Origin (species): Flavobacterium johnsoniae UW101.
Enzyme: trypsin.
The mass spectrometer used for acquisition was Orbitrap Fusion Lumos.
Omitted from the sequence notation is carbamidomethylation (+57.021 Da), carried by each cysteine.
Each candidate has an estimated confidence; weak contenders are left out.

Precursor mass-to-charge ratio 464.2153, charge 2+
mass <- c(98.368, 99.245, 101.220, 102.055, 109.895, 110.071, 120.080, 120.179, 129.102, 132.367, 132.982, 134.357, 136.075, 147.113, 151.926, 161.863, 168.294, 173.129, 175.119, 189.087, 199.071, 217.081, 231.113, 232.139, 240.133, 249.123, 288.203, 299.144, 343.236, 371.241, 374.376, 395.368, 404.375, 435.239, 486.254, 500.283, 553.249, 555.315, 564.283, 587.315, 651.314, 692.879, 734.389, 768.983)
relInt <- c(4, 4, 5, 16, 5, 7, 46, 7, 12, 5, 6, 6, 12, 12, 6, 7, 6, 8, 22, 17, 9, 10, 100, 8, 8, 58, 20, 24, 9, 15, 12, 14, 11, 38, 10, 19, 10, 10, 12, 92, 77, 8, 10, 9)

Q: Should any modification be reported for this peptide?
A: Yes, it bears oxidation on M5.

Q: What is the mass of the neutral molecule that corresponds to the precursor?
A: 926.416 Da; that is (m/z − 1.00728) times 2.

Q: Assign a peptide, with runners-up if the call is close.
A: EFSEM[Oxidation]IR (confidence 99%)

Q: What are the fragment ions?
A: 175.119 [y1], 288.203 [y2], 435.239 [y3], 564.283 [y4], 651.314 [y5], 371.241 [y3-CH4SO], 500.283 [y4-CH4SO], 587.315 [y5-CH4SO], 102.055 [a1], 249.123 [a2], 120.080 [immonium F]

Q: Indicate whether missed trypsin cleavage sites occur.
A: Missed cleavages: none.